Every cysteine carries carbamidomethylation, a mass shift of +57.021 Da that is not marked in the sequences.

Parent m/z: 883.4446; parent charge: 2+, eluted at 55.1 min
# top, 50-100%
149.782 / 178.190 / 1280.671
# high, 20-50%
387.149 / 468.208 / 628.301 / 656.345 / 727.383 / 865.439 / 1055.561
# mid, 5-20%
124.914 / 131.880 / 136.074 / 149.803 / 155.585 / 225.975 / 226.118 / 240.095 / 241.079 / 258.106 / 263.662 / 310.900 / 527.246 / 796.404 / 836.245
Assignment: QEEVPQQTVAPQQQR - 0.90
Modified residues: none | Monoisotopic mass: 1764.8755 Da | Precursor error: -0.5 ppm | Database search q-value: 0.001 | Protein match: Tumor necrosis factor receptor superfamily member 10C (TNFRSF10C, O14798) | Residues: 31-45 | Order not shown by the fragments: Q1-E2, P5-Q6, Q7-V9, P11-R15
Fragment assignments: 226.12 internal PQ | 240.10 b2-H2O | 241.08 b2-NH3 | 258.11 b2 | 387.15 b3 | 468.21 b4-H2O | 656.35 y5 | 727.38 y6 | 1055.56 y9 | 1280.67 y11

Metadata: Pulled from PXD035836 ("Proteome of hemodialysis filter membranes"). Sampled organism(s): Homo sapiens. The sample: material: hemodialysis membrane eluate; clinical group: end stage renal disease; treatment: hemodialysis; extract: chaotropic buffer elution; method: Orbitrap Fusion Lumos. Digested with trypsin. Fragmentation was done with HCD.